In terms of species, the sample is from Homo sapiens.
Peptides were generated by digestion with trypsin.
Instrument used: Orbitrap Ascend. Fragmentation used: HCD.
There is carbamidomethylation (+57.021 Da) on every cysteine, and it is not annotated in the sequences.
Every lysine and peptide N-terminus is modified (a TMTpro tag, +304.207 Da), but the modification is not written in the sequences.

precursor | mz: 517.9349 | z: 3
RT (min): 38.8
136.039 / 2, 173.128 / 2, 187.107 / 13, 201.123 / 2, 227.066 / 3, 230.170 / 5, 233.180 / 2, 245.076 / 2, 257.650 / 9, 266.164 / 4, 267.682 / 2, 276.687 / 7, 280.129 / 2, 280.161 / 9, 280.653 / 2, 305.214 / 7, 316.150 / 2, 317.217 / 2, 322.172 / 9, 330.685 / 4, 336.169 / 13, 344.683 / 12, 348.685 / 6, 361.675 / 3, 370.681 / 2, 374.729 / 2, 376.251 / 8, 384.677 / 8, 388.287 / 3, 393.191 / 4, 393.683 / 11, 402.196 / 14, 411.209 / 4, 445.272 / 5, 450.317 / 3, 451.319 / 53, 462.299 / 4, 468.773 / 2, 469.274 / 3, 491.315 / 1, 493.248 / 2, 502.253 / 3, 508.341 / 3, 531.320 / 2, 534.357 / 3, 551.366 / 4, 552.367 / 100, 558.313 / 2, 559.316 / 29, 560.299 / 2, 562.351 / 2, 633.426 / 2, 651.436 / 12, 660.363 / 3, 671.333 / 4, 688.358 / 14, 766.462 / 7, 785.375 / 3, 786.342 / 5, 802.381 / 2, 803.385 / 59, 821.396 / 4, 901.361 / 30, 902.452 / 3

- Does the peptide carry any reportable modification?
  Reportable modification: yes; phosphorylation on S2.

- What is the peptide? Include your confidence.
  AS(ph)NEDVTK
Estimated probability: 0.99
Close rivals: n/a

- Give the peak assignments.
  552.367,y2
803.385,b5-H3PO4
451.319,y1
901.361,b5
559.316,b3-H3PO4
688.358,b4-H3PO4
651.436,y3
376.251,b1
766.462,y4
305.214,whole tag
276.687,y2++
445.272,b2-H3PO4
786.342,b4
227.066,int ED-H2O
902.452,b6-H3PO4
534.357,y2-H2O
173.128,int VT-CO
245.076,int ED
316.150,int DVT
201.123,int VT
374.729,y4-H2O++
267.682,y2-H2O++
317.217,y3-H2O++
633.426,y3-H2O

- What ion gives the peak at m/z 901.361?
  The ion observed at m/z 901.361 is b5. It represents the first 5 residues (ASNED), charge 1+.

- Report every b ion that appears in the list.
  b1, b4 and b5.

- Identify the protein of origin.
  PC4 and SFRS1-interacting protein (PSIP1, O75475), residues 128 to 135.

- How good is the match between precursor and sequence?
  m/z calculated: 517.9352. Resulting error: -0.6 ppm.